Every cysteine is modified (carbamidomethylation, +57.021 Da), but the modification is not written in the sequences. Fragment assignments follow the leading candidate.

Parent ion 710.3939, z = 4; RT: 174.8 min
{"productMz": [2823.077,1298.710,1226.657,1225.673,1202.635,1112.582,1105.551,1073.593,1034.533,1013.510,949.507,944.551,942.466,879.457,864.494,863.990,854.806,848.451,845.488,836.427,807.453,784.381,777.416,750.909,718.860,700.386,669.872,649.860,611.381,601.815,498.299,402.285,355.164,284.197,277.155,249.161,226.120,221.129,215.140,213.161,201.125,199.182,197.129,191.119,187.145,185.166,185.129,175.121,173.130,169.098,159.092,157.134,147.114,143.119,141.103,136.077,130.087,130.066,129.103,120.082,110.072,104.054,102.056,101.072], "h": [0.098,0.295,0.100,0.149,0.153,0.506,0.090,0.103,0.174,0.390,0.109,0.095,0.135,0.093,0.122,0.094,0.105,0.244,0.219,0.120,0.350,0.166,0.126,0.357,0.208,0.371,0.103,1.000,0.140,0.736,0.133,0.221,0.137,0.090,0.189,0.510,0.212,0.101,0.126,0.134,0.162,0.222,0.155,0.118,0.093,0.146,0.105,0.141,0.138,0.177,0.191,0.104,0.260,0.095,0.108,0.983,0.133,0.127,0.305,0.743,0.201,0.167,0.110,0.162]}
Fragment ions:
649.86 y11++
136.08 imm Y
249.16 a2+
1112.58 b11+
1013.51 b10+
700.39 y12++
750.91 y13++
807.45 y14++
129.10 y1-H2O+
1298.71 y11+
147.11 y1+
402.29 y3+
845.49 y7+
226.12 int. PQ
110.07 imm H
277.16 b2+
101.07 imm Q
201.13 int. SL
197.13 int. IT-H2O
1225.67 b12+
185.17 int. VI-CO
173.13 int. SL-CO
355.16 int. PQE
942.47 b9+
213.16 int. VI
130.09 y1-NH3+
215.14 int. IT
864.49 y15++ isotope
102.06 imm E
185.13 int. LA
854.81 y24+++
157.13 int. LA-CO
669.87 b13++
1073.59 y9+
944.55 y8+
863.99 y15++
187.15 int. IT-CO
284.20 int. AVI
Hits: {"YLATAHIDGAVIITTPQEVSLQDVRK": "near certain, 99%"}
Calculated mass: 2837.5287 Da
Cleavages seen: 13 of 25
Source protein: Cytosolic Fe-S cluster assembly factor NUBP1 (NUBP1, P53384)
Taxon: Homo sapiens
Observed mass: 2837.546 Da

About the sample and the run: The sample was prepared from Homo sapiens. Recorded for this sample: material: cell line; clinical group: cervical cancer; strain: ME180. The protease used was trypsin. Fragmentation mode: HCD.